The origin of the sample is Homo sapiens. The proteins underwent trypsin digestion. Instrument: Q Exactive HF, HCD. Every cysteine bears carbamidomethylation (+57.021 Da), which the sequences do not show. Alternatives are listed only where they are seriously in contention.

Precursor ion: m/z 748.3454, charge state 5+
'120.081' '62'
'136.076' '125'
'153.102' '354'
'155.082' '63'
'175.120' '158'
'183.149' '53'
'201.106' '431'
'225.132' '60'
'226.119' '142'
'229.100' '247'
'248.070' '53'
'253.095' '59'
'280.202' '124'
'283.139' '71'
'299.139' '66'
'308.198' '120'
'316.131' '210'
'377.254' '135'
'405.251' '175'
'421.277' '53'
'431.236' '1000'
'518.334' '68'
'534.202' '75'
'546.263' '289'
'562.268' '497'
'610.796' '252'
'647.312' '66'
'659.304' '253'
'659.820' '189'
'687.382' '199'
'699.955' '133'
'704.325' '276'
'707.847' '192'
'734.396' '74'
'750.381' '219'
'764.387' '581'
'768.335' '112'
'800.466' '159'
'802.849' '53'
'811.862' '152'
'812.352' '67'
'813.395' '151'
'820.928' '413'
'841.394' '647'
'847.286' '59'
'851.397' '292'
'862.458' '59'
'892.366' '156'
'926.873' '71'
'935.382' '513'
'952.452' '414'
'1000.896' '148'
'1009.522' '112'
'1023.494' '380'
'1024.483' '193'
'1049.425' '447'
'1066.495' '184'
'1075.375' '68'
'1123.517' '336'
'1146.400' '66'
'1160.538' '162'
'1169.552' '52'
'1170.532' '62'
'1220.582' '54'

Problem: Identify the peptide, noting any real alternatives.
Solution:
* DHSHGPPLPQGPPPLLPMSCSSCQHATFGTN[Deamidated]GAQR, 98%

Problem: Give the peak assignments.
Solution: 120.081 (immonium F), 155.082 (int. GP), 175.120 (y1), 201.106 (int. PM-CO), 226.119 (int. PQ), 229.100 (int. PM), 248.070 (int. SC), 253.095 (b2), 283.139 (int. PQG), 308.198 (int. PPL), 316.131 (b6^2), 405.251 (int. PPLP), 431.236 (y4), 518.334 (int. PPPLL), 534.202 (b5), 546.263 (y5), 562.268 (b11^2), 610.796 (b12^2), 647.312 (y6), 699.955 (y19^3), 704.325 (y7), 707.847 (b14^2), 764.387 (b15^2), 768.335 (y14^2), 802.849 (y15-H2O^2), 811.862 (y15^2), 813.395 (a8), 820.928 (b16^2), 841.394 (b8), 851.397 (y8), 926.873 (y17-NH3^2), 935.382 (y17^2), 952.452 (y9), 1000.896 (y18^2), 1023.494 (y10), 1049.425 (y19^2), 1066.495 (b10), 1123.517 (b11), 1160.538 (y11), 1220.582 (b12)